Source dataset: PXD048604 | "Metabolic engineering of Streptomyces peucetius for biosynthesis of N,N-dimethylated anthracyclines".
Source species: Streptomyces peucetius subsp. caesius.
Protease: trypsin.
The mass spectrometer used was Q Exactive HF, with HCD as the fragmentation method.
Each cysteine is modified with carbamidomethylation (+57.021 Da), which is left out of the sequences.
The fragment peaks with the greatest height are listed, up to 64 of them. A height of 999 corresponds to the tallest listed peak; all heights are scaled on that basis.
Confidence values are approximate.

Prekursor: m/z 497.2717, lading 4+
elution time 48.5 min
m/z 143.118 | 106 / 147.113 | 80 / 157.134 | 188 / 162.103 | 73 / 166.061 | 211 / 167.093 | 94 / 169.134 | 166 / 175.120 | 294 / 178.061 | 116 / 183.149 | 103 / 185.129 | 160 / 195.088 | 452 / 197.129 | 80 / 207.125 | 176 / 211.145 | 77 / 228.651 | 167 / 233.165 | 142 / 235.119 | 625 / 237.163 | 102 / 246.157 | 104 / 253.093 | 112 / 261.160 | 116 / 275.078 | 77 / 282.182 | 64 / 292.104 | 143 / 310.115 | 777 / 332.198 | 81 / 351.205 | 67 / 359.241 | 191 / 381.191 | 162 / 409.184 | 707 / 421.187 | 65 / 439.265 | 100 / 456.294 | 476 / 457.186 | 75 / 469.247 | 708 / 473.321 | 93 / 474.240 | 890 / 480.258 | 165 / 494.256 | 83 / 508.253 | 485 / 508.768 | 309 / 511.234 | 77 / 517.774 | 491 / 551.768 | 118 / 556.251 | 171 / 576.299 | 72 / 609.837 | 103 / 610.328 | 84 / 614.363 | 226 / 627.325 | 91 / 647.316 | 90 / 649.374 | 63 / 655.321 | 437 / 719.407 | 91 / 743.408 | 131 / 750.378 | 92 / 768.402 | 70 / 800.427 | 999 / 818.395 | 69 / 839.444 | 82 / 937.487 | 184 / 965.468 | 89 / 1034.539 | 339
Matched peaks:
* 175.120 = y1 +R
* 246.157 = y2 +A
* 359.241 = y3 +L
* 456.294 = y4 +P
* 228.651 = y4^2
* 614.363 = y6 +SA
* 743.408 = y7 +E
* 800.427 = y8 +G
* 937.487 = y9 +H
* 469.247 = y9^2
* 1034.539 = y10 +P
* 517.774 = y10^2
* 609.837 = y12^2 +AL
* 195.088 = b2 +GH
* 310.115 = b3 +D
* 409.184 = b4 +V
* 508.253 = b5 +V
* 655.321 = b6 +F
* 768.402 = b7 +L
* 839.444 = b8 +A
* 439.265 = y4-NH3
* 508.768 = y10-H2O^2
* 292.104 = b3-H2O
* 167.093 = a2
* 381.191 = a4
* 480.258 = a5
* 627.325 = a6
* 157.134 = int. LA-CO
* 183.149 = int. LP-CO
* 185.129 = int. LA
* 207.125 = int. PH-CO
* 211.145 = int. LP
* 233.165 = int. FL-CO
* 235.119 = int. PH
* 253.093 = int. HD
* 261.160 = int. FL
* 282.182 = int. ALP
* 332.198 = int. FLA
* 421.187 = int. PHGE
Ranking:
#1 GHDVVFLALPHGESAPLAR [very strong, 99%]
Elemental formula: C90H140N26O25 | Error: +4.7 ppm | Matched intensity: 76% | Bond coverage: 16 of 18 | Precursor neutral mass: 1985.058 Da | Stretches of unproven order: G1-H2, S14-A15